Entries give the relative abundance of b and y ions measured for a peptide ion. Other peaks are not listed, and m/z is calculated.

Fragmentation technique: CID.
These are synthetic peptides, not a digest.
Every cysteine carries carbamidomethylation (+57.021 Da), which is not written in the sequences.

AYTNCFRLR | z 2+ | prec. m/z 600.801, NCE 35
1. m_z:175.119 | int:10 | label:y1
2. m_z:235.108 | int:13 | label:b2
3. m_z:288.203 | int:16 | label:y2
4. m_z:296.190 | int:3 | label:y4++
5. m_z:336.155 | int:8 | label:b3
6. m_z:376.205 | int:9 | label:y5++
7. m_z:433.227 | int:12 | label:y6++
8. m_z:444.304 | int:7 | label:y3
9. m_z:450.198 | int:6 | label:b4
10. m_z:483.751 | int:22 | label:y7++
11. m_z:565.282 | int:20 | label:y8++
12. m_z:591.373 | int:100 | label:y4
13. m_z:610.229 | int:3 | label:b5
14. m_z:751.403 | int:4 | label:y5
15. m_z:757.297 | int:3 | label:b6
16. m_z:865.446 | int:6 | label:y6
17. m_z:913.398 | int:24 | label:b7
18. m_z:966.494 | int:6 | label:y7
19. m_z:1026.483 | int:33 | label:b8

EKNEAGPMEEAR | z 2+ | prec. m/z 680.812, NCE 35
1. m_z:246.156 | int:8 | label:y2
2. m_z:258.145 | int:7 | label:b2
3. m_z:315.148 | int:5 | label:b6++
4. m_z:372.188 | int:6 | label:b3
5. m_z:375.199 | int:9 | label:y3
6. m_z:395.182 | int:3 | label:y7++
7. m_z:429.195 | int:4 | label:b8++
8. m_z:430.700 | int:2 | label:y8++
9. m_z:493.716 | int:2 | label:b9++
10. m_z:495.221 | int:1 | label:y9++
11. m_z:501.230 | int:8 | label:b4
12. m_z:504.241 | int:11 | label:y4
13. m_z:552.243 | int:13 | label:y10++
14. m_z:558.237 | int:8 | label:b10++
15. m_z:572.267 | int:17 | label:b5
16. m_z:593.756 | int:10 | label:b11++
17. m_z:616.290 | int:48 | label:y11++
18. m_z:629.289 | int:20 | label:b6
19. m_z:635.282 | int:13 | label:y5
20. m_z:732.334 | int:36 | label:y6
21. m_z:789.356 | int:100 | label:y7
22. m_z:857.382 | int:4 | label:b8
23. m_z:860.393 | int:46 | label:y8
24. m_z:986.425 | int:4 | label:b9
25. m_z:989.436 | int:20 | label:y9
26. m_z:1103.479 | int:43 | label:y10
27. m_z:1115.467 | int:11 | label:b10
28. m_z:1186.505 | int:2 | label:b11
29. m_z:1231.574 | int:3 | label:y11

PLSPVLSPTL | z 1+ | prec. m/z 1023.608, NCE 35
1. m_z:298.176 | int:1 | label:b3
2. m_z:330.202 | int:4 | label:y3
3. m_z:395.229 | int:5 | label:b4
4. m_z:417.234 | int:6 | label:y4
5. m_z:494.297 | int:30 | label:b5
6. m_z:530.318 | int:5 | label:y5
7. m_z:607.381 | int:50 | label:b6
8. m_z:629.387 | int:1 | label:y6
9. m_z:694.413 | int:100 | label:b7
10. m_z:726.440 | int:61 | label:y7
11. m_z:791.466 | int:7 | label:b8
12. m_z:813.472 | int:19 | label:y8
13. m_z:892.514 | int:18 | label:b9
14. m_z:926.556 | int:3 | label:y9

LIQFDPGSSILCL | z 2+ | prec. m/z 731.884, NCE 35
1. m_z:227.175 | int:1 | label:b2
2. m_z:292.133 | int:7 | label:y2
3. m_z:355.234 | int:8 | label:b3
4. m_z:405.217 | int:5 | label:y3
5. m_z:502.302 | int:9 | label:b4
6. m_z:518.301 | int:5 | label:y4
7. m_z:617.329 | int:37 | label:b5
8. m_z:714.382 | int:100 | label:b6
9. m_z:749.386 | int:6 | label:y7
10. m_z:846.439 | int:30 | label:y8
11. m_z:858.436 | int:1 | label:b8
12. m_z:945.468 | int:5 | label:b9
13. m_z:961.466 | int:2 | label:y9
14. m_z:1058.552 | int:4 | label:b10
15. m_z:1108.534 | int:4 | label:y10
16. m_z:1171.636 | int:10 | label:b11
17. m_z:1236.593 | int:1 | label:y11

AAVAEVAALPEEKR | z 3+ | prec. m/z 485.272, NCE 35
1. m_z:143.081 | int:3 | label:b2
2. m_z:152.111 | int:1 | label:y2++
3. m_z:175.119 | int:1 | label:y1
4. m_z:242.150 | int:7 | label:b3
5. m_z:281.153 | int:1 | label:y4++
6. m_z:303.214 | int:1 | label:y2
7. m_z:313.187 | int:3 | label:b4
8. m_z:329.680 | int:3 | label:y5++
9. m_z:386.222 | int:1 | label:y6++
10. m_z:421.740 | int:2 | label:y7++
11. m_z:432.257 | int:1 | label:y3
12. m_z:442.230 | int:2 | label:b5
13. m_z:457.259 | int:7 | label:y8++
14. m_z:506.793 | int:10 | label:y9++
15. m_z:541.298 | int:1 | label:b6
16. m_z:561.299 | int:1 | label:y4
17. m_z:606.833 | int:100 | label:y11++
18. m_z:612.335 | int:1 | label:b7
19. m_z:640.348 | int:1 | label:b13++
20. m_z:683.372 | int:1 | label:b8
21. m_z:691.886 | int:5 | label:y13++
22. m_z:771.436 | int:1 | label:y6
23. m_z:796.456 | int:1 | label:b9
24. m_z:842.473 | int:1 | label:y7
25. m_z:893.509 | int:1 | label:b10
26. m_z:913.510 | int:1 | label:y8
27. m_z:1012.579 | int:1 | label:y9
28. m_z:1022.552 | int:1 | label:b11
29. m_z:1151.594 | int:1 | label:b12

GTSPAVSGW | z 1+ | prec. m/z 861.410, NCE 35
1. m_z:246.108 | int:1 | label:b3
2. m_z:262.119 | int:1 | label:y2
3. m_z:343.161 | int:1 | label:b4
4. m_z:349.151 | int:1 | label:y3
5. m_z:414.198 | int:2 | label:b5
6. m_z:448.219 | int:10 | label:y4
7. m_z:513.267 | int:36 | label:b6
8. m_z:519.256 | int:1 | label:y5
9. m_z:600.299 | int:19 | label:b7
10. m_z:616.309 | int:100 | label:y6
11. m_z:657.320 | int:22 | label:b8
12. m_z:703.341 | int:25 | label:y7
13. m_z:804.389 | int:1 | label:y8

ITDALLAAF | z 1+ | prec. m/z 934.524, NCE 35
1. m_z:308.160 | int:1 | label:y3
2. m_z:330.166 | int:1 | label:b3
3. m_z:401.203 | int:3 | label:b4
4. m_z:421.245 | int:1 | label:y4
5. m_z:514.287 | int:10 | label:b5
6. m_z:534.329 | int:1 | label:y5
7. m_z:605.366 | int:1 | label:y6
8. m_z:627.371 | int:11 | label:b6
9. m_z:698.408 | int:45 | label:b7
10. m_z:720.393 | int:1 | label:y7
11. m_z:769.445 | int:100 | label:b8

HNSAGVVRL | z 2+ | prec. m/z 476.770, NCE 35
1. m_z:234.104 | int:5 | label:b5++
2. m_z:252.109 | int:56 | label:b2
3. m_z:272.184 | int:2 | label:y5++
4. m_z:288.203 | int:4 | label:y2
5. m_z:333.172 | int:1 | label:b7++
6. m_z:339.141 | int:12 | label:b3
7. m_z:351.219 | int:1 | label:y7++
8. m_z:387.271 | int:8 | label:y3
9. m_z:408.240 | int:4 | label:y8++
10. m_z:410.178 | int:11 | label:b4
11. m_z:411.222 | int:19 | label:b8++
12. m_z:486.340 | int:3 | label:y4
13. m_z:543.361 | int:26 | label:y5
14. m_z:566.268 | int:5 | label:b6
15. m_z:614.398 | int:41 | label:y6
16. m_z:665.337 | int:5 | label:b7
17. m_z:701.430 | int:100 | label:y7
18. m_z:815.473 | int:83 | label:y8
19. m_z:821.438 | int:1 | label:b8

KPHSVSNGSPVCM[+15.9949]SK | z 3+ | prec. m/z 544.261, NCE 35
1. m_z:226.155 | int:14 | label:b2
2. m_z:234.145 | int:1 | label:y2
3. m_z:275.161 | int:1 | label:b5++
4. m_z:318.677 | int:1 | label:b6++
5. m_z:320.643 | int:1 | label:y5++
6. m_z:363.214 | int:1 | label:b3
7. m_z:369.170 | int:85 | label:y6++
8. m_z:375.698 | int:2 | label:b7++
9. m_z:381.180 | int:1 | label:y3
10. m_z:404.209 | int:9 | label:b8++
11. m_z:412.686 | int:6 | label:y7++
12. m_z:441.196 | int:2 | label:y8++
13. m_z:447.725 | int:100 | label:b9++
14. m_z:450.246 | int:1 | label:b4
15. m_z:496.251 | int:4 | label:b10++
16. m_z:541.211 | int:1 | label:y4
17. m_z:549.314 | int:1 | label:b5
18. m_z:591.268 | int:1 | label:y11++
19. m_z:625.801 | int:2 | label:b12++
20. m_z:634.784 | int:1 | label:y12++
21. m_z:636.346 | int:2 | label:b6
22. m_z:640.279 | int:6 | label:y5
23. m_z:699.319 | int:1 | label:b13++
24. m_z:703.314 | int:29 | label:y13++
25. m_z:737.332 | int:96 | label:y6
26. m_z:742.835 | int:2 | label:b14++
27. m_z:750.389 | int:4 | label:b7
28. m_z:751.840 | int:2 | label:y14++
29. m_z:807.411 | int:4 | label:b8
30. m_z:824.364 | int:2 | label:y7
31. m_z:881.386 | int:2 | label:y8
32. m_z:894.443 | int:30 | label:b9
33. m_z:995.428 | int:1 | label:y9
34. m_z:1090.564 | int:1 | label:b11

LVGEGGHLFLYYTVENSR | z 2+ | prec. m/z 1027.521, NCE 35
1. m_z:376.194 | int:7 | label:y3
2. m_z:399.224 | int:1 | label:b4
3. m_z:456.245 | int:1 | label:b5
4. m_z:505.237 | int:11 | label:y4
5. m_z:512.285 | int:3 | label:b10++
6. m_z:513.267 | int:2 | label:b6
7. m_z:604.305 | int:11 | label:y5
8. m_z:646.320 | int:3 | label:y10++
9. m_z:650.326 | int:18 | label:b7
10. m_z:675.348 | int:1 | label:b12++
11. m_z:702.862 | int:1 | label:y11++
12. m_z:705.353 | int:31 | label:y6
13. m_z:725.872 | int:2 | label:b13++
14. m_z:763.410 | int:36 | label:b8
15. m_z:771.391 | int:7 | label:y12++
16. m_z:775.406 | int:2 | label:b14++
17. m_z:799.902 | int:2 | label:y13++
18. m_z:828.412 | int:10 | label:y14++
19. m_z:868.416 | int:56 | label:y7
20. m_z:892.934 | int:10 | label:y15++
21. m_z:910.478 | int:39 | label:b9
22. m_z:921.444 | int:50 | label:y16++
23. m_z:940.465 | int:2 | label:b17++
24. m_z:970.979 | int:13 | label:y17++
25. m_z:1023.562 | int:1 | label:b10
26. m_z:1031.479 | int:8 | label:y8
27. m_z:1144.563 | int:64 | label:y9
28. m_z:1186.625 | int:29 | label:b11
29. m_z:1291.632 | int:100 | label:y10
30. m_z:1349.689 | int:19 | label:b12
31. m_z:1404.716 | int:47 | label:y11
32. m_z:1450.737 | int:16 | label:b13
33. m_z:1541.775 | int:7 | label:y12
34. m_z:1549.805 | int:6 | label:b14
35. m_z:1598.796 | int:6 | label:y13
36. m_z:1655.818 | int:8 | label:y14
37. m_z:1678.848 | int:7 | label:b15
38. m_z:1784.860 | int:1 | label:y15
39. m_z:1792.891 | int:1 | label:b16
40. m_z:1841.882 | int:4 | label:y16
41. m_z:1879.922 | int:2 | label:b17
42. m_z:1940.950 | int:1 | label:y17

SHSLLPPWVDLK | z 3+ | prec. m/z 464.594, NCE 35
1. m_z:147.113 | int:1 | label:y1
2. m_z:213.111 | int:1 | label:b4++
3. m_z:225.098 | int:1 | label:b2
4. m_z:237.650 | int:1 | label:y4++
5. m_z:260.197 | int:8 | label:y2
6. m_z:269.653 | int:1 | label:b5++
7. m_z:312.130 | int:1 | label:b3
8. m_z:318.179 | int:33 | label:b6++
9. m_z:366.706 | int:10 | label:b7++
10. m_z:375.224 | int:2 | label:y3
11. m_z:379.216 | int:4 | label:y6++
12. m_z:425.214 | int:2 | label:b4
13. m_z:427.742 | int:100 | label:y7++
14. m_z:459.745 | int:1 | label:b8++
15. m_z:474.292 | int:5 | label:y4
16. m_z:484.284 | int:1 | label:y8++
17. m_z:509.279 | int:2 | label:b9++
18. m_z:538.298 | int:56 | label:b5
19. m_z:566.793 | int:5 | label:b10++
20. m_z:584.342 | int:1 | label:y10++
21. m_z:623.335 | int:1 | label:b11++
22. m_z:635.351 | int:3 | label:b6
23. m_z:660.372 | int:8 | label:y5
24. m_z:732.404 | int:1 | label:b7
25. m_z:757.424 | int:26 | label:y6
26. m_z:854.477 | int:4 | label:y7
27. m_z:918.483 | int:1 | label:b8
28. m_z:967.561 | int:1 | label:y8